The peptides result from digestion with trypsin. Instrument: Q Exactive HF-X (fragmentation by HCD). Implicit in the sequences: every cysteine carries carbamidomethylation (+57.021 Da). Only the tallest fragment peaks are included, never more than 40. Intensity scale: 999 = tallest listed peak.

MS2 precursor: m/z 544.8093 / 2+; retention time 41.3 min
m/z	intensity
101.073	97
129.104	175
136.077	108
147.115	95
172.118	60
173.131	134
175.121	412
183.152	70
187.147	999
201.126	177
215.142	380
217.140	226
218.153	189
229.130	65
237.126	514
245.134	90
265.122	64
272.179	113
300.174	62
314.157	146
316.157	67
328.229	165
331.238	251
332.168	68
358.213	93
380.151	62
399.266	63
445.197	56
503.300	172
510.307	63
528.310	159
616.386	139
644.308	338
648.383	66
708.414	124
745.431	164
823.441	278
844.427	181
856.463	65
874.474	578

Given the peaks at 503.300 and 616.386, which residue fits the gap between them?
Gap: 113.086 | Match: leucine or isoleucine (L/I) | Residue mass: 113.084

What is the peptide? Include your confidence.
TIEELSIQR
Certainty: 99%
Also possible: none found

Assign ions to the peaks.
101.073 Q immonium | 173.131 internal LS-CO | 175.121 y1 | 187.147 a2 | 201.126 internal LS | 215.142 b2 | 503.300 y4 | 616.386 y5 | 745.431 y6 | 856.463 y7-H2O | 874.474 y7

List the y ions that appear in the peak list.
y1, y4, y5, y6 and y7.